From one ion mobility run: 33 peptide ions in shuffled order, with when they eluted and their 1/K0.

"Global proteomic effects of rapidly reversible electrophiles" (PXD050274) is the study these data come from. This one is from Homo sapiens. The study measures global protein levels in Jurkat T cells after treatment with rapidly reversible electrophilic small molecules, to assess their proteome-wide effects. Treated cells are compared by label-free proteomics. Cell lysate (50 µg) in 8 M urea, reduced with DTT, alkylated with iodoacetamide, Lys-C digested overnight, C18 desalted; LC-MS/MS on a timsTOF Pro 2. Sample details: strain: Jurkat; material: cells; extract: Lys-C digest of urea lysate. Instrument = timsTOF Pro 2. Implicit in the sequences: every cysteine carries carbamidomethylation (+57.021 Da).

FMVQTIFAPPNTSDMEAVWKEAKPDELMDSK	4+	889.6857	45.3	1.036
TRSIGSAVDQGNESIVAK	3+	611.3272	22.9	0.858
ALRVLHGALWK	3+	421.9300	27.6	0.792
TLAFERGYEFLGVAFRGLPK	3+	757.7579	44.5	1.036
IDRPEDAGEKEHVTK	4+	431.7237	14.3	0.756
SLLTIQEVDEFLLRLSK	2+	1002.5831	53.6	1.253
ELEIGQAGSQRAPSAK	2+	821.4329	21.0	1.107
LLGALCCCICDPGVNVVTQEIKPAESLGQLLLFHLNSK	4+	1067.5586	53.5	1.206
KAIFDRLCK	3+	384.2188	21.6	0.723
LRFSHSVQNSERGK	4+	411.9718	14.6	0.746
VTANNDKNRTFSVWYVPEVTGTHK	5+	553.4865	31.4	0.873
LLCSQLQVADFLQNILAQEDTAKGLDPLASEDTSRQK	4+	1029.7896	51.1	1.180
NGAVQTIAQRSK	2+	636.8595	16.7	0.941
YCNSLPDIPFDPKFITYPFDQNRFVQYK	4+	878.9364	46.4	1.065
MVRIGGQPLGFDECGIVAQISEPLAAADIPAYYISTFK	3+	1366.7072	54.3	1.201
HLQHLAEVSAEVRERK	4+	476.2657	19.5	0.752
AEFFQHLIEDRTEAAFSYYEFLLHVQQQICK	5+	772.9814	52.4	0.950
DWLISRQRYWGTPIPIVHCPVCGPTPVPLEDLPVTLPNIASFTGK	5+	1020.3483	51.0	1.164
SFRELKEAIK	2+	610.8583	21.6	0.950
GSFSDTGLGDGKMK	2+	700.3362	22.7	1.024
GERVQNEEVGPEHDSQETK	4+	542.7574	15.0	0.829
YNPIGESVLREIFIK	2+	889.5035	44.2	1.143
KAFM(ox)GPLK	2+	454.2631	18.7	0.804
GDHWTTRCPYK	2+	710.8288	17.5	0.969
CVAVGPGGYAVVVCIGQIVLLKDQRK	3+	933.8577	45.9	1.157
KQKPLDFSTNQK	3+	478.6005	17.6	0.818
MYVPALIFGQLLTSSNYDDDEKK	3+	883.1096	50.8	1.046
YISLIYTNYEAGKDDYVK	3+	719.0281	34.7	0.979
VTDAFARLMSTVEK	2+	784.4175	38.1	1.121
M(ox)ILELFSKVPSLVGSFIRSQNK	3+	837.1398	49.9	1.092
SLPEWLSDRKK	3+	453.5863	26.6	0.717
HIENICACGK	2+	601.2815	16.8	0.914
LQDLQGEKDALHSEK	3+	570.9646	19.9	0.886